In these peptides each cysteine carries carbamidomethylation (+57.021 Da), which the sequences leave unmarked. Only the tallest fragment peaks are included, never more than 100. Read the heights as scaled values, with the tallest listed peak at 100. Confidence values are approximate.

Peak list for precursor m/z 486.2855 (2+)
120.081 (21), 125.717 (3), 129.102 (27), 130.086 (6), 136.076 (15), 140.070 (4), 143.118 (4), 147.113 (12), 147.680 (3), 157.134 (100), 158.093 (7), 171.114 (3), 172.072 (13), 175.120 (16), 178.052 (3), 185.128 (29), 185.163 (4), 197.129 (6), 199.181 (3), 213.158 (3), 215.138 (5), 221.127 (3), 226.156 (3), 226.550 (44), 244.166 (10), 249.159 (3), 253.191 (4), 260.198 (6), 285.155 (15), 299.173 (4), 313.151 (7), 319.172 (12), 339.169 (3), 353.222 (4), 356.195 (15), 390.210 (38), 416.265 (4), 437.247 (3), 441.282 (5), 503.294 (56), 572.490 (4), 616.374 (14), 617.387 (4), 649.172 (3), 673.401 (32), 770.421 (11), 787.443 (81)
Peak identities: int(GL-CO) 143.118 | a2 157.134 | y1-NH3 158.093 | int(GL) 171.114 | int(NG) 172.072 | y1 175.120 | b2 185.128 | int(ING) 285.155 | b3 299.173 | y3 319.172 | b4-NH3 339.169 | b4 356.195 | y4 390.210 | y5 503.294 | y6 616.374 | y7 673.401 | y8-NH3 770.421 | y8 787.443
Possible identities:
1) AINGLLASGR	99%
Modifications: none
Chemical formula: C41H74N14O13
Theoretical neutral mass: 970.5560 Da
Mass error: +0.5 ppm
Cleavages seen: 7 of 9
From protein: NAD-binding protein (FOMPIDRAFT_159638, S8FUZ9)
Position in protein: 282-291
Observed mass: 970.556 Da
Stretches of unproven order: A1-I2, S8-G9

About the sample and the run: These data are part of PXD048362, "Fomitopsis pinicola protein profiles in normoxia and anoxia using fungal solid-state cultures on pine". This one is from Fomitopsis pinicola. The digest was prepared with trypsin. Instrument = Orbitrap Exploris 480.